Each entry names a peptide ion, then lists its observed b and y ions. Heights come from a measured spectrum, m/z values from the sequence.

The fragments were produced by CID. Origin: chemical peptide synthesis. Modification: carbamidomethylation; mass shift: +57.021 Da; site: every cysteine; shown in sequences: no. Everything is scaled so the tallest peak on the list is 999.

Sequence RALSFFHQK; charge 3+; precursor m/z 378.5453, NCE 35
428.262 | 999 b4
575.330 | 934 b5
412.230 | 802 y3
559.299 | 783 y4
280.153 | 447 y4 2+
430.232 | 444 b7 2+
341.230 | 362 b3
494.262 | 359 b8 2+
722.398 | 290 b6
353.687 | 287 y5 2+
275.171 | 242 y2
206.619 | 193 y3 2+
706.367 | 104 y5
397.203 | 97 y6 2+
228.146 | 89 b2
147.113 | 73 y1
453.745 | 42 y7 2+
489.264 | 33 y8 2+
171.118 | 29 b3 2+
859.457 | 26 b7
793.399 | 26 y6
288.169 | 10 b5 2+
906.483 | 8 y7
138.089 | 4 y2 2+
987.516 | 1 b8

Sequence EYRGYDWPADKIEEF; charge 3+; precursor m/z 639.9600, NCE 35
876.897 | 999 b14 2+
474.737 | 444 y8 2+
812.376 | 312 b13 2+
970.405 | 242 b7
948.467 | 193 y8
485.706 | 146 b7 2+
851.415 | 113 y7
813.383 | 102 y13 2+
780.377 | 89 y6
784.326 | 80 b6
569.751 | 78 b9 2+
625.290 | 76 y10 2+
747.854 | 55 b12 2+
567.777 | 49 y9 2+
392.667 | 35 b6 2+
537.255 | 26 y4
691.312 | 23 b11 2+
295.129 | 23 y2
735.333 | 22 y12 2+
665.350 | 18 y5
669.299 | 13 b5
424.171 | 13 y3
894.915 | 10 y14 2+
706.822 | 9 y11 2+
449.214 | 5 b3
426.211 | 5 y7 2+
506.236 | 5 b4
1253.522 | 4 b10
1134.547 | 2 y9
1138.495 | 2 b9
1067.458 | 2 b8
333.179 | 1 y5 2+
390.692 | 1 y6 2+
225.111 | 1 b3 2+
293.113 | 1 b2
1381.617 | 1 b11
1249.573 | 1 y10

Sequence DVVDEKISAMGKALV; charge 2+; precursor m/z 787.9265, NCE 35
573.279 | 999 b11 2+
729.387 | 665 b14 2+
672.845 | 569 b13 2+
730.413 | 253 y14 2+
1088.529 | 206 b10
776.433 | 206 y8
799.420 | 180 b7
1145.551 | 173 b11
558.241 | 167 b5
889.518 | 158 y9
1146.655 | 148 y11
487.324 | 126 y5
689.401 | 126 y7
886.452 | 121 b8
680.879 | 115 y13 2+
957.489 | 106 b9
618.364 | 106 y6
1017.612 | 103 y10
631.345 | 101 y12 2+
1261.682 | 98 y12
1273.646 | 93 b12
686.336 | 70 b6
429.198 | 63 b4
314.171 | 56 b3
430.302 | 46 y4
1360.750 | 33 y13
509.310 | 32 y10 2+
637.326 | 31 b12 2+
1344.683 | 31 b13
345.204 | 19 y7 2+
400.213 | 15 b7 2+
302.207 | 15 y3
445.262 | 9 y9 2+
231.170 | 6 y2
479.248 | 4 b9 2+
1457.767 | 4 b14
1459.819 | 1 y14

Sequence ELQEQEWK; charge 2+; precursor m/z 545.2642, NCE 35
719.336 | 999 y5
590.293 | 707 y4
462.235 | 684 y3
333.192 | 609 y2
424.201 | 450 y6 2+
847.394 | 300 y6
943.416 | 82 b7
757.336 | 75 b6
243.134 | 61 b2
371.193 | 43 b3
500.235 | 29 b4
480.743 | 28 y7 2+
628.294 | 27 b5
960.479 | 9 y7
360.172 | 1 y5 2+

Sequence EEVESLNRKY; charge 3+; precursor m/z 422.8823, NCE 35
455.243 | 999 y7 2+
390.722 | 670 y6 2+
504.777 | 644 y8 2+
347.206 | 82 y5 2+
487.203 | 24 b4
182.081 | 16 y1
310.176 | 6 y2
543.283 | 5 b9 2+
569.299 | 4 y9 2+
259.092 | 4 b2
233.642 | 3 y3 2+
358.161 | 1 b3
574.235 | 1 b5
580.320 | 1 y4
466.277 | 1 y3
290.664 | 1 y4 2+
479.235 | 1 b8 2+
155.592 | 1 y2 2+
780.436 | 1 y6
693.404 | 1 y5
909.479 | 1 y7
687.320 | 1 b6
957.464 | 1 b8

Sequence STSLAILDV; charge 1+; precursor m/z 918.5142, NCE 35
801.435 | 999 b8
573.324 | 750 b6
686.408 | 631 b7
460.240 | 162 b5
459.281 | 77 y4
530.318 | 64 y5
730.435 | 58 y7
643.403 | 54 y6
389.203 | 17 b4
346.197 | 9 y3
276.119 | 1 b3
831.482 | 1 y8